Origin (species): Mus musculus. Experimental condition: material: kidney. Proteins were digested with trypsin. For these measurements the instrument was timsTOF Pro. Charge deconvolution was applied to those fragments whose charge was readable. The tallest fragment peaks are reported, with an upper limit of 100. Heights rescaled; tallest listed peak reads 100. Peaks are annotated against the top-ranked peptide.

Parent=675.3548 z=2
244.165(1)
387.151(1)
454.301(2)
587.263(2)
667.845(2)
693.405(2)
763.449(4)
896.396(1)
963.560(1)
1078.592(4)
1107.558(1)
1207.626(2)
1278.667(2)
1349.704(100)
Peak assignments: 244.17 is y2+ +PK, 454.30 is y4+ +PL, 763.45 is y7+ +ATH, 963.56 is y8+ +K[Lactyl], 1078.59 is y9+ +D, 1207.63 is y10+ +E, 1278.67 is y11+ +A, 387.15 is b4+, 587.26 is b5+ +K[Lactyl], 896.40 is b8+ +ATH, 1349.70 is p+
Ranked matches: {"AAEDK[Lactyl]ATHPLPK": "fairly high"}
Intensity explained: 96%; Bond coverage: 7 of 11; Taxon: Mus musculus; Precursor neutral mass: 1348.695 Da; Termini: one end was not made by the enzyme